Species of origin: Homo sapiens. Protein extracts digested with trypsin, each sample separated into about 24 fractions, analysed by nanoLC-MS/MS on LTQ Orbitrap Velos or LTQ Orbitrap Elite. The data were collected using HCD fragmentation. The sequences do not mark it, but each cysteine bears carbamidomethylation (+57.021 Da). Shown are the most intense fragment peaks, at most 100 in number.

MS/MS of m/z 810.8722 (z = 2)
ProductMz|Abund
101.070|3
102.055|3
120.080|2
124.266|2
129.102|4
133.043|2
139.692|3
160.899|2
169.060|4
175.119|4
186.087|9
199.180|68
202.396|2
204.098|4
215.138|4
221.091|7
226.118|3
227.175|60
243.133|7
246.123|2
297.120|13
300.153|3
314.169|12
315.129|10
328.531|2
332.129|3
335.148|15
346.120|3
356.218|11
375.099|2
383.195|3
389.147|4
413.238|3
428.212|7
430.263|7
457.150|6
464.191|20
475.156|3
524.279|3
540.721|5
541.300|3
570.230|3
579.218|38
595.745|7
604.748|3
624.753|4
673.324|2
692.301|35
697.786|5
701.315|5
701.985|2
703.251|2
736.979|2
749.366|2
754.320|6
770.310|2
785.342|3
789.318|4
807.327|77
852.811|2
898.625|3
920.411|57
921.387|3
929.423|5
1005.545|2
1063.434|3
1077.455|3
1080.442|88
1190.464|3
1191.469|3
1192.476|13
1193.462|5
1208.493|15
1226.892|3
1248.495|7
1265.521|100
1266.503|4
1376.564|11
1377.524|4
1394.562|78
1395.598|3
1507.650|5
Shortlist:
#1 LLEGQCLDIDECR | 0.99
Chemical formula: C65H109N19O25S2
Error: +0.9 ppm
Share of listed intensity explained: 84%
Source protein: Fibulin-5 (FBLN5, Q9UBX5)
Protein positions: 161-173
Species: Homo sapiens
Order not shown by the fragments: none
Annotated peaks:
1265.52	y10
1080.44	y8
1394.56	y11
807.33	y6
199.18	a2
227.18	b2
920.41	y7
579.22	y4
692.30	y5
464.19	y3
1208.49	y9
335.15	y2
297.12	internal-EGQ-H2O
356.22	b3
1376.56	y11-H2O
315.13	internal-EGQ
186.09	internal-GQ
1248.50	y10-NH3
428.21	internal-LEGQ
243.13	internal-LE
595.75	y9-H2O^2+
754.32	y12^2+
697.79	y11^2+
1507.65	y12
540.72	y8^2+
389.15	internal-CLD
175.12	y1
624.75	y10-NH3^2+
1377.52	y11-NH3
215.14	internal-LE-CO
789.32	y6-H2O
604.75	y9^2+
346.12	internal-GQC
1191.47	y9-NH3
541.30	b5
102.06	imm E
475.16	internal-EGQC
413.24	b4
101.07	imm Q
300.15	internal-LEG
133.04	imm C(cam)